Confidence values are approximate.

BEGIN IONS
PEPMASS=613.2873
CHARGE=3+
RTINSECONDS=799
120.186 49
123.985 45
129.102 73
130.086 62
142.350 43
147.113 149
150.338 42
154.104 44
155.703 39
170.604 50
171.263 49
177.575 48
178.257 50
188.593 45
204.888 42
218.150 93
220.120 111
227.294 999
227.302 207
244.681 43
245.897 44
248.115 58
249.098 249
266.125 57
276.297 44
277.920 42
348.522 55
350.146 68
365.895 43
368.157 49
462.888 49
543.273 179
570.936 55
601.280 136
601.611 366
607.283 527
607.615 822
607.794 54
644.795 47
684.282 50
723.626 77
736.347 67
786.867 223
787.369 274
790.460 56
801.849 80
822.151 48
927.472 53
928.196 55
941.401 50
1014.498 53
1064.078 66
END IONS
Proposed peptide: QHTEQEASYGRDAFAK (99%)
Monoisotopic mass: 1836.8391 Da
Share of listed intensity explained: 50%
Cleavages seen: 8 of 15
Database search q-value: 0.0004
Annotation: y1 = 147.113; y2 = 218.150; y8 = 927.472; y9 = 1014.498; y10^2 = 543.273; y11^2 = 607.794; y13^2 = 736.347; y14^2 = 786.867; b2 = 266.125; y1-18 = 129.102; y1-17 = 130.086; b2-18 = 248.115; b2-17 = 249.098; b3-17 = 350.146; b6-18^2 = 368.157; b14-18^2 = 801.849; precursor-18^3 = 607.283; precursor-17^3 = 607.615; y14^2+i = 787.369

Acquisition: Taxon: Homo sapiens. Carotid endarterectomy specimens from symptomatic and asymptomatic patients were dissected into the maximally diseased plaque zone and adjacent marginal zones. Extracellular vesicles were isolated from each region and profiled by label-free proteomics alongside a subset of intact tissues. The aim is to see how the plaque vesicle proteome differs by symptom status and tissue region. The peptides come from proteins digested with trypsin. Fragmentation was carried out by HCD, with Orbitrap Exploris 480 as the instrument.